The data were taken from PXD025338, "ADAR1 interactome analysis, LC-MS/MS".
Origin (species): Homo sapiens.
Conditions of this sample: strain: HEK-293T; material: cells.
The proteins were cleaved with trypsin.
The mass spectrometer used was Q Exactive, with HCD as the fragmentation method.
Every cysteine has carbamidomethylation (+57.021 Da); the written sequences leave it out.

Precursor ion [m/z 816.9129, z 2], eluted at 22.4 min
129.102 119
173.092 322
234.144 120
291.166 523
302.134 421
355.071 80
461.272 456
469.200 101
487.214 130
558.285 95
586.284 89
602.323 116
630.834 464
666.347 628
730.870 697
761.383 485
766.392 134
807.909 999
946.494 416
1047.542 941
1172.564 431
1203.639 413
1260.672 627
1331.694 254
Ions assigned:
y2 +SK	234.14
y3 +G	291.17
y5 +GI	461.27
y8 +GQD	761.38
y10 +GK	946.49
y11 +T	1047.54
y13 +GV	1203.64
y13^2	602.32
y14 +G	1260.67
y14^2	630.83
y15 +A	1331.69
y15^2	666.35
y16^2 +E	730.87
y17^2 +A	766.39
b2 +TA	173.09
b3 +E	302.13
b6 +AGG	487.21
b7 +V	586.28
b13	1172.56
y1-H2O	129.10
y6-H2O	558.29
b6-H2O	469.20
precursor-H2O^2	807.91
Candidates, best first: {"TAEAGGVTGKGQDGIGSK": "99%"}
Mods: none
Explained intensity: 99%
Bonds covered: 12 of 17
Source protein: Poly [ADP-ribose] polymerase 1 (PARP1, P09874)
Protein positions: 88-105
Neutral mass: 1631.811 Da